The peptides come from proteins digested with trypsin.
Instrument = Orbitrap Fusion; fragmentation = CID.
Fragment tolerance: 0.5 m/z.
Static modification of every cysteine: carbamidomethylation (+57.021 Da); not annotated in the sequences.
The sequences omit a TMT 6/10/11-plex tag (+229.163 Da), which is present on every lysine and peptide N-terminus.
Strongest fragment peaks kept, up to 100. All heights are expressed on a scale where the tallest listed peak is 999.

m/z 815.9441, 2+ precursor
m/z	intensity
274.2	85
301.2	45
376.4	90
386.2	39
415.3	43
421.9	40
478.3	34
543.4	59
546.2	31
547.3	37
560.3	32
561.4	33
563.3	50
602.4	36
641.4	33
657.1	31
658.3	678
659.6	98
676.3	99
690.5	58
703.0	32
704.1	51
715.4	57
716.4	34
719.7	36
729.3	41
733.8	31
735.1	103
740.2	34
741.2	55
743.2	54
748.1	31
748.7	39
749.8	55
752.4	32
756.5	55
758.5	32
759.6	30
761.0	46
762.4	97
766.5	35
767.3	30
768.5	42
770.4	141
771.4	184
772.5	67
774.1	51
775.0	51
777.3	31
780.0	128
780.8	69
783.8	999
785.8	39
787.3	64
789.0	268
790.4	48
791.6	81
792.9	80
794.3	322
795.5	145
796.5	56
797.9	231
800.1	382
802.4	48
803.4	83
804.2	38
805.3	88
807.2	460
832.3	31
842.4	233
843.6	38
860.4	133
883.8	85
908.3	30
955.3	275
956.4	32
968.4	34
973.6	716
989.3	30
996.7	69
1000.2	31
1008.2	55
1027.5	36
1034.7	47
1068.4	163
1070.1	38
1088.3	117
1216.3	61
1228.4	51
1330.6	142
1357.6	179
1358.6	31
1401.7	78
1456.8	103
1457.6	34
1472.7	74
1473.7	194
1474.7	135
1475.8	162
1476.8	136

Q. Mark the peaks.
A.
* 274.2 = y2 +VR
* 563.3 = y4 +CE
* 676.3 = y5 +L
* 860.4 = y7 +AL
* 973.6 = y8 +L
* 1088.3 = y9 +D
* 1330.6 = y11 +NQ
* 301.2 = b1 +A
* 415.3 = b2 +N
* 543.4 = b3 +Q
* 658.3 = b4 +D
* 771.4 = b5 +L
* 842.4 = b6 +A
* 955.3 = b7 +L
* 1068.4 = b8 +L
* 1357.6 = b10 +CE
* 1456.8 = b11 +V
* 546.2 = y4-NH3
* 641.4 = b4-NH3
* 807.2 = parent-H2O++
* 772.5 = b5 13C
* 1358.6 = b10 13C
* 1457.6 = b11 13C

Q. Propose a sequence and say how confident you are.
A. ANQDLALLCEVR
Est. probability: 99%
Lower-ranked matches: none close

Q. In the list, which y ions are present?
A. y2, y4, y5, y7, y8, y9 and y11.

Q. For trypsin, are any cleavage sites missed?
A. No missed sites.

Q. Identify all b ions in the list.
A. b1, b2, b3, b4, b5, b6, b7, b8, b10 and b11.